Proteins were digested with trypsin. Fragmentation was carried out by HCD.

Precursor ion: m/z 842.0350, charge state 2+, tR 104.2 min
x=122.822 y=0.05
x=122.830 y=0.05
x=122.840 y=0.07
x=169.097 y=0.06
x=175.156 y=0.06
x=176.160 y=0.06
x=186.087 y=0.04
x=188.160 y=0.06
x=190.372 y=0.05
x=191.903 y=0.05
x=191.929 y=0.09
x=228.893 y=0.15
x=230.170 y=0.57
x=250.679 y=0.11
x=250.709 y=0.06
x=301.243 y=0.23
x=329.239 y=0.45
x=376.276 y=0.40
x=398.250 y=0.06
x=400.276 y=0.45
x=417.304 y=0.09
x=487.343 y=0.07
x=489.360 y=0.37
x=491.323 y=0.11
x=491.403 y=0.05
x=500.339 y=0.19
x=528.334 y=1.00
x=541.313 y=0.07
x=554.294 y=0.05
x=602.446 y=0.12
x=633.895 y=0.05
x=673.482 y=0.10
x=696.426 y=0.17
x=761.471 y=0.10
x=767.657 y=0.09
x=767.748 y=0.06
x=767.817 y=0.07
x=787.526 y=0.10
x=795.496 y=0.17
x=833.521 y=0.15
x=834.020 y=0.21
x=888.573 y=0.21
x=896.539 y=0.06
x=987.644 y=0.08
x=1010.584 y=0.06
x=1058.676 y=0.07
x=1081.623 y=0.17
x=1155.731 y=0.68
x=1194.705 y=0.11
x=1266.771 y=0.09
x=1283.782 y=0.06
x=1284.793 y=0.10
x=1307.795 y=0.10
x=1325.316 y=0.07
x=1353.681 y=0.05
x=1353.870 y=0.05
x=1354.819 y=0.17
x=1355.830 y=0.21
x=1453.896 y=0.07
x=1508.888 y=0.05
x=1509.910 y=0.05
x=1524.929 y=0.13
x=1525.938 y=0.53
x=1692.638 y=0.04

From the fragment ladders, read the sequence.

Precursor: m/z 842.0350; charge: 2+; neutral mass: 1682.055 Da.

Beginning at water plus a proton (19.018), read the y ions from the C-terminus:
y1 376.276: +357.258 = K(+229.16)
y2 489.360: +113.084 = L/I
y3 602.446: +113.086 = L/I
y4 673.482: +71.036 = A
y5 787.526: +114.044 = N
y6 888.573: +101.047 = T
y7 987.644: +99.071 = V
y8 1058.676: +71.032 = A
y9 1155.731: +97.055 = P
y10 1283.782: +128.051 = Q
y11 1354.819: +71.037 = A
Last y ion to whole peptide (MH+): 328.24 = V with the terminal +229.16

b-ion series, N-terminus onward, starting at 1.007 (a proton):
b1 329.239: +328.232 = V with the terminal +229.16
b2 400.276: +71.037 = A
b3 528.334: +128.058 = Q
b5 696.426: +168.092 = a gap consistent with A + P
b6 795.496: +99.070 = V
b7 896.539: +101.043 = T
b8 1010.584: +114.045 = N
b9 1081.623: +71.039 = A
b10 1194.705: +113.082 = L/I
b11 1307.795: +113.090 = L/I
(MH+ - H2O) less the final b ion: 357.26 = K(+229.16)

Spectrum assigned to [TMT6plex]-VAQPAVTNAILK[TMT6plex] (calc. 1682.050 Da). Caveat: nothing in these steps tells L from I.

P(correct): 99%
Matched peaks: y1 376.28, y2 489.36, y3 602.45, y4 673.48, y5 787.53, y6 888.57, y7 987.64, y8 1058.68, y9 1155.73, y10 1283.78, y11 1354.82, b1 329.24, b2 400.28, b3 528.33, b5 696.43, b6 795.50, b7 896.54, b8 1010.58, b9 1081.62, b10 1194.71, b11 1307.80, y10-17 1266.77, a1 301.24, a3 500.34, precursor-17^2 833.52, internal-PA 169.10, internal-NA 186.09, internal-PAVTNA 554.29, cleaved tag 230.17, precursor-17^2+i 834.02, y11+i 1355.83